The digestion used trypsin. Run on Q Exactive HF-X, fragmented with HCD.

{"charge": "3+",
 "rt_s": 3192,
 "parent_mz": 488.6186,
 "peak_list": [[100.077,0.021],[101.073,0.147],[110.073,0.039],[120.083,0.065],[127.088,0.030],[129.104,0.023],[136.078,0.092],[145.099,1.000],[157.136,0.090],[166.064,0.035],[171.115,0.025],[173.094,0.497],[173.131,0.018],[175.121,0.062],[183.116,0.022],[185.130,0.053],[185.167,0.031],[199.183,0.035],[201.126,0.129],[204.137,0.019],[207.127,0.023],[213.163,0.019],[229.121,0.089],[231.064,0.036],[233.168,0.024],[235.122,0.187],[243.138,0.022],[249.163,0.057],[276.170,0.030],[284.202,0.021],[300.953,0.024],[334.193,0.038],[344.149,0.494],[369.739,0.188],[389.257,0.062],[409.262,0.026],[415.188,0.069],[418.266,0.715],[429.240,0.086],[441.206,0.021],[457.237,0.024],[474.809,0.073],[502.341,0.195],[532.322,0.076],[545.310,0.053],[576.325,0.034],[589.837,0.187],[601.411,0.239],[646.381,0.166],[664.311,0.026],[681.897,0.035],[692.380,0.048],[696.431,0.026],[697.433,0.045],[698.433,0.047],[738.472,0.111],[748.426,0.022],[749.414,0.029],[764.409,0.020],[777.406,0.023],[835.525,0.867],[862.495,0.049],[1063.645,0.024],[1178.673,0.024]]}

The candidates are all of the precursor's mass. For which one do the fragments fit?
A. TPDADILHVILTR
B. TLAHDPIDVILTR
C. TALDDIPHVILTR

Option C: TALDDIPHVILTR.

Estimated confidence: 99%
Annotation: 110.073 [Imm-H]; 145.099 [a2]; 157.136 [AL-CO internal]; 173.094 [b2]; 175.121 [y1]; 185.130 [AL internal]; 185.167 [VI-CO internal]; 201.126 [LD-CO internal]; 207.127 [PH-CO internal]; 213.163 [VI internal]; 229.121 [LD internal]; 231.064 [DD internal]; 235.122 [PH internal]; 276.170 [y2]; 334.193 [PHV internal]; 344.149 [LDD internal]; 369.739 [y6^2+]; 389.257 [y3]; 409.262 [y7-H2O^2+]; 415.188 [ALDD internal]; 418.266 [y7^2+]; 441.206 [DDIP internal]; 457.237 [LDDI internal]; 474.809 [y8^2+]; 502.341 [y4]; 532.322 [y9^2+]; 589.837 [y10^2+]; 601.411 [y5]; 646.381 [y11^2+]; 681.897 [y12^2+]; 738.472 [y6]; 835.525 [y7]; 1063.645 [y9]; 1178.673 [y10]